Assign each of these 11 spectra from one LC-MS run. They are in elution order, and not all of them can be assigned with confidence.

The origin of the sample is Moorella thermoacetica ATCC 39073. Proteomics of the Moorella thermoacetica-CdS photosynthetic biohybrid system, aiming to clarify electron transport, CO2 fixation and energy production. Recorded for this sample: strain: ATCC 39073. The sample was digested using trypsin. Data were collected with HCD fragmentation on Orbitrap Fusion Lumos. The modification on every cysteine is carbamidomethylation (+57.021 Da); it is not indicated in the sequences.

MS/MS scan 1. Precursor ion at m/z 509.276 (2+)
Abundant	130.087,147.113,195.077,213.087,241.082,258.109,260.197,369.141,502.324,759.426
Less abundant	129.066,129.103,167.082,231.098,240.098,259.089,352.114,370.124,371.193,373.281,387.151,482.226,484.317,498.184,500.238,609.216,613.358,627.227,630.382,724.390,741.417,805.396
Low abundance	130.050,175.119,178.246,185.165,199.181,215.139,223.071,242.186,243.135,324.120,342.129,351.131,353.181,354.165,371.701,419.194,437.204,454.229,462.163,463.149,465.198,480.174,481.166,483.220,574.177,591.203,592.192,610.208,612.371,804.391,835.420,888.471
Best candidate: QELKDDIR isolated at M+1, 75%
Identified fragments:
- 175.119: y1
- 240.098: b2-H2O
- 241.082: b2-NH3
- 258.109: b2
- 353.181: b3-H2O
- 354.165: b3-NH3
- 371.193: b3
- 888.471: y7

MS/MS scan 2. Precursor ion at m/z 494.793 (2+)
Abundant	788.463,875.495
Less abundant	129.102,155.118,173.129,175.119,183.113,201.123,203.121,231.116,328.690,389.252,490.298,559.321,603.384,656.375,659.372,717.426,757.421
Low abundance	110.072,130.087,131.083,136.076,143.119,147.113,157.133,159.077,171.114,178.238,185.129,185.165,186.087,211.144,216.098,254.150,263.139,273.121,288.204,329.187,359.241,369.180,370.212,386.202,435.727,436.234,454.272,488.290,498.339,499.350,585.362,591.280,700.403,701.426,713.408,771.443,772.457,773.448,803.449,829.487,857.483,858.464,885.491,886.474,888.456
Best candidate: ISANLTTIR, 99%
Identified fragments:
- 131.083: internal SA-CO
- 159.077: internal SA
- 173.129: a2
- 175.119: y1
- 183.113: b2-H2O
- 186.087: internal AN
- 201.123: b2
- 254.150: b3-H2O
- 273.121: internal SAN
- 288.204: y2
- 369.180: b4-NH3
- 386.202: b4
- 389.252: y3
- 490.298: y4
- 603.384: y5
- 700.403: y6-NH3
- 717.426: y6
- 771.443: y7-NH3
- 788.463: y7
- 857.483: y8-H2O
- 858.464: y8-NH3
- 875.495: y8

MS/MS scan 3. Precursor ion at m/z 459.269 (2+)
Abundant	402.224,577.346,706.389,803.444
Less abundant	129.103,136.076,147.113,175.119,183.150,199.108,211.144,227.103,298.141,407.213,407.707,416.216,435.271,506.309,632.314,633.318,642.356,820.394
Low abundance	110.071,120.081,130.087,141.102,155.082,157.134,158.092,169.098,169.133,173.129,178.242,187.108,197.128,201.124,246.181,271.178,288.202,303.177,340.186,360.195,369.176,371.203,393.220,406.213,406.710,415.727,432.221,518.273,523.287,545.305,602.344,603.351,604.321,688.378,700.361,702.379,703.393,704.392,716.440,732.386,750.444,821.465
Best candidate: LPEAAFIR isolated at M+1, 99%
Identified fragments:
- 120.081: immonium F
- 158.092: y1-NH3
- 175.119: y1
- 183.150: a2
- 199.108: internal PE-CO
- 211.144: b2
- 227.103: internal PE
- 271.178: y2-NH3
- 288.202: y2
- 298.141: internal PEA
- 340.186: b3
- 369.176: internal PEAA
- 402.224: y7++
- 435.271: y3
- 506.309: y4
- 577.346: y5
- 688.378: y6-H2O
- 706.389: y6
- 803.444: y7

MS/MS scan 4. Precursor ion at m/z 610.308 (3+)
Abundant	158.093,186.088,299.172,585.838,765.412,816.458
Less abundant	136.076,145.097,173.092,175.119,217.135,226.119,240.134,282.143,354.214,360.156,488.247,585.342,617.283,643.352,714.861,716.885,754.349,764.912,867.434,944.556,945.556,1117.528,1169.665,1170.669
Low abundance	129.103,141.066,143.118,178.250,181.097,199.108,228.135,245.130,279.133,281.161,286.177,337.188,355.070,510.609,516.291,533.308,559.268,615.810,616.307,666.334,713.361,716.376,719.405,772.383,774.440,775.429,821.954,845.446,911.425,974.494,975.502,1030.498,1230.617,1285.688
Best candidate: TALN[Deamidated]PTISYLHEPSER, 98%
Identified fragments:
- 136.076: immonium Y
- 145.097: a2
- 158.093: y1-NH3
- 173.092: b2
- 175.119: y1
- 286.177: b3
- 488.247: y4
- 559.268: y9++
- 615.810: y10++
- 616.307: y10++ 13C
- 666.334: y11++
- 714.861: y12++
- 754.349: y6
- 867.434: y7
- 1030.498: y8
- 1117.528: y9
- 1230.617: y10

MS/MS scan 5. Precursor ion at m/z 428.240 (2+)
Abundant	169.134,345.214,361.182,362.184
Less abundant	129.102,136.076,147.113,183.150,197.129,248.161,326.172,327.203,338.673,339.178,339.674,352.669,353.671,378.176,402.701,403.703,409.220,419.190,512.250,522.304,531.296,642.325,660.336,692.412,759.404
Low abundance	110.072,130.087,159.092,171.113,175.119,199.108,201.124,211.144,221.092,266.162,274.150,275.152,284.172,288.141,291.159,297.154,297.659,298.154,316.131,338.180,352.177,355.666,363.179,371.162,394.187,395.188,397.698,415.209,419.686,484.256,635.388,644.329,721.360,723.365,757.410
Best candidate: YGIIFSR, 80%
Identified fragments:
- 136.076: immonium Y
- 175.119: y1
- 221.092: b2
- 409.220: y3
- 522.304: y4
- 635.388: y5
- 692.412: y6

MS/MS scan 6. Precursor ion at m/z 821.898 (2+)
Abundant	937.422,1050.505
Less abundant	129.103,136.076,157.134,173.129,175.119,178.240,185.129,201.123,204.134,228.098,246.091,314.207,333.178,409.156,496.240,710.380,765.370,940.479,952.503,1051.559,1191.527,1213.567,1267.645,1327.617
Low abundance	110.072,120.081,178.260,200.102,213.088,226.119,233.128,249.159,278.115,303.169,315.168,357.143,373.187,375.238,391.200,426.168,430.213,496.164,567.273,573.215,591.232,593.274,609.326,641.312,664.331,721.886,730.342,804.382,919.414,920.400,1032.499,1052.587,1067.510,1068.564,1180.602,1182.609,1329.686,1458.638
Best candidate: SGTESEVELTIYEGK isolated at M+1, 99%
Identified fragments:
- 129.103: y1-H2O
- 136.076: immonium Y
- 204.134: y2
- 228.098: b3-H2O
- 315.168: y3-H2O
- 333.178: y3
- 357.143: b4-H2O
- 496.240: y4
- 573.215: b6-H2O
- 591.232: b6
- 609.326: y5
- 710.380: y6
- 952.503: y8
- 1051.559: y9
- 1180.602: y10
- 1267.645: y11

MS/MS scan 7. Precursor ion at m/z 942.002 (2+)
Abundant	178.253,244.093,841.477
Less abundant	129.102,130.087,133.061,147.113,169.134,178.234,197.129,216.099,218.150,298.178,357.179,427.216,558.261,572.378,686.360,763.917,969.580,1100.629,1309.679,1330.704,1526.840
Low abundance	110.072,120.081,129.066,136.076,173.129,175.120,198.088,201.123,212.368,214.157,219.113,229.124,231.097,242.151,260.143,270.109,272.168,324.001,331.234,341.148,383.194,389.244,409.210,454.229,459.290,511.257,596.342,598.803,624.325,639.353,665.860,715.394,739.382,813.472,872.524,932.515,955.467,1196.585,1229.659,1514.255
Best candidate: N[Deamidated]QLPVTEMKPGDIGAIAK, 80%; alternatively NQ[Deamidated]LPVTEMKPGDIGAIAK, 20%
Same sequence; the site is what is uncertain.
Identified fragments, assuming the first:
- 129.066: internal GA
- 129.102: y1-H2O
- 130.087: y1-NH3
- 147.113: y1
- 169.134: internal PV-CO
- 197.129: internal PV
- 201.123: y2-NH3
- 214.157: internal QL-CO
- 216.099: a2
- 218.150: y2
- 231.097: internal TE
- 242.151: internal QL
- 244.093: b2
- 260.143: internal MK
- 270.109: internal PGD
- 298.178: internal PVT
- 331.234: y3
- 357.179: b3
- 383.194: internal PGDI
- 427.216: internal PVTE
- 454.229: b4
- 459.290: y5
- 558.261: internal PVTEM
- 572.378: y6
- 598.803: b11++
- 665.860: y13++
- 686.360: internal PVTEMK
- 715.394: y14++
- 763.917: y15++
- 841.477: y9
- 969.580: y10
- 1100.629: y11
- 1196.585: b11
- 1229.659: y12
- 1330.704: y13
- 1526.840: y15

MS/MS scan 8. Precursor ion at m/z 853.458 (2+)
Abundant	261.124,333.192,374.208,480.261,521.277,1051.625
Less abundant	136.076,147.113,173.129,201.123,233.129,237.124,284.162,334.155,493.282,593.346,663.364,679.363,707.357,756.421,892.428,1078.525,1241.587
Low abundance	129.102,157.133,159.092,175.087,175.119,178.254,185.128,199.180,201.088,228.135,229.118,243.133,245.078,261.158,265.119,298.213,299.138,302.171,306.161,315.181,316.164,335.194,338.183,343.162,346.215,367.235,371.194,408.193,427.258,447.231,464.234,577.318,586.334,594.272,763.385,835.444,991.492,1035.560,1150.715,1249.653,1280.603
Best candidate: unassigned

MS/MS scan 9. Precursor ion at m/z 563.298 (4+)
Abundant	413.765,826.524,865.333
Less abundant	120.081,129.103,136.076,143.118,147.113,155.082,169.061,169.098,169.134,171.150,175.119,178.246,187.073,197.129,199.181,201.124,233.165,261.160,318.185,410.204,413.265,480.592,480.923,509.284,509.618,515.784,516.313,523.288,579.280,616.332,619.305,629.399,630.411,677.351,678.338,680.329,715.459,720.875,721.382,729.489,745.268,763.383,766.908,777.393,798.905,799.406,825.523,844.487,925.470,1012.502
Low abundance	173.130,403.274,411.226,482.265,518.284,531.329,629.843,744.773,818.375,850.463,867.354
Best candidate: QADILIAAVGKPELITGDM[Oxidation]IK with a calcium ion in place of two protons (+37.947 Da) (unlocalised), 40%
Identified fragments:
- 129.103: y1-H2O
- 147.113: y1
- 410.204: b4-H2O
- 523.288: b5-H2O
- 579.280: y5
- 616.332: y6-CH4SO
- 678.338: y12++
- 680.329: y6
- 720.875: b14-NH3++
- 721.382: b14-NH3++ 13C
- 763.383: y14++
- 766.908: y15-CH4SO++
- 798.905: y15++
- 799.406: y15++ 13C

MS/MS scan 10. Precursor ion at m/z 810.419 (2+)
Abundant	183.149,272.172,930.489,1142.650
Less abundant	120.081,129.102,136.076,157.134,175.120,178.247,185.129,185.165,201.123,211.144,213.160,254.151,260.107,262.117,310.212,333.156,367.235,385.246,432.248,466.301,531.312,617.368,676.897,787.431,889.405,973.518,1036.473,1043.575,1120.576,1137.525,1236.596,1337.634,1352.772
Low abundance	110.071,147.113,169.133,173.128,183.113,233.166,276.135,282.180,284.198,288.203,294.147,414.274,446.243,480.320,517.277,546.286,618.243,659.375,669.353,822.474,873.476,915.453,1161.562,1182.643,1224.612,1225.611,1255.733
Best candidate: ALNSNFWQLEELR, 90%
Identified fragments:
- 120.081: immonium F
- 157.134: a2
- 175.120: y1
- 185.129: b2
- 288.203: y2
- 546.286: y4
- 659.375: y5
- 787.431: y6
- 973.518: y7
- 1120.576: y8

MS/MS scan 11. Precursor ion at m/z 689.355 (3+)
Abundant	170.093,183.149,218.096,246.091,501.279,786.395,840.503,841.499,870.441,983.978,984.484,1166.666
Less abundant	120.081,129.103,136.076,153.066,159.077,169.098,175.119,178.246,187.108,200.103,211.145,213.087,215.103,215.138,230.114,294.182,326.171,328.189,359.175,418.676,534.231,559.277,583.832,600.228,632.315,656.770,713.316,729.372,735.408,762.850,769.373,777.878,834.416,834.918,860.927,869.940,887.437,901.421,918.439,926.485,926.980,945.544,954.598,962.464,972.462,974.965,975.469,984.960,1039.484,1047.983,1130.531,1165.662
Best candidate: VDLALGNDITAPLAIQEFK + a calcium ion in place of two protons (+37.947 Da) (site open), 40%
Identified fragments:
- 120.081: immonium F
- 129.103: y1-H2O
- 187.108: a2
- 215.103: b2
- 294.182: y2
- 328.189: b3
- 735.408: y6
- 769.373: y14-NH3++
- 777.878: y14++
- 834.416: y15++
- 834.918: y15++ 13C
- 860.927: y16-H2O++
- 869.940: y16++
- 870.441: y16++ 13C
- 926.485: y17++
- 926.980: y17++ 13C
- 945.544: y8
- 975.469: y18-NH3++